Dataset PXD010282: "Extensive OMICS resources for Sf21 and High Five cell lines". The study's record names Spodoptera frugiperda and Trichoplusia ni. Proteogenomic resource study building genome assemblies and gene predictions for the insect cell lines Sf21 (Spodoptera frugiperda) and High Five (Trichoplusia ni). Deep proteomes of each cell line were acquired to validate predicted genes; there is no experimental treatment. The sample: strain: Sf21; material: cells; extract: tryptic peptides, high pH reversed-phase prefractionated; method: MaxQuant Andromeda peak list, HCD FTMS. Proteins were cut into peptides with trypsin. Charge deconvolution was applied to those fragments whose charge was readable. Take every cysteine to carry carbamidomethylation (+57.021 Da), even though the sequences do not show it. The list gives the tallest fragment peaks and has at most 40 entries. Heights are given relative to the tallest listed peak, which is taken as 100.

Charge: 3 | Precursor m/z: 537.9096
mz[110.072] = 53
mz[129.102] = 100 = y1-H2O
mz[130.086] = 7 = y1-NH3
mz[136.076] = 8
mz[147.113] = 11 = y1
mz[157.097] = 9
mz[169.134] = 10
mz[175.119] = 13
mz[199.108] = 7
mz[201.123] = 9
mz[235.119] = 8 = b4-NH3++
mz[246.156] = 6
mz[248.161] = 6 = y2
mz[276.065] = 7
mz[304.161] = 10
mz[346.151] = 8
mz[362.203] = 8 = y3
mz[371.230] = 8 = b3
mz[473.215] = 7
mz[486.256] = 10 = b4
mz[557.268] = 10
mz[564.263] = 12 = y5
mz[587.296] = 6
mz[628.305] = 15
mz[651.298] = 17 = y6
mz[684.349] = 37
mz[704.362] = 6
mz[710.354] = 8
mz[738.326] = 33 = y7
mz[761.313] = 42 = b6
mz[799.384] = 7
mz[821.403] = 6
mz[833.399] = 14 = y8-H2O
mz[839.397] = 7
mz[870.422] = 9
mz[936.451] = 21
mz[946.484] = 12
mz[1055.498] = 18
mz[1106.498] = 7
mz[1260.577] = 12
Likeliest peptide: KELDCDISSSDNTK [99%]
Molecular formula: C63H106N18O29S
Calculated mass: 1610.7094 Da
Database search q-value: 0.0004
Order not shown by the fragments: K1-L3, C5-D6, S10-D11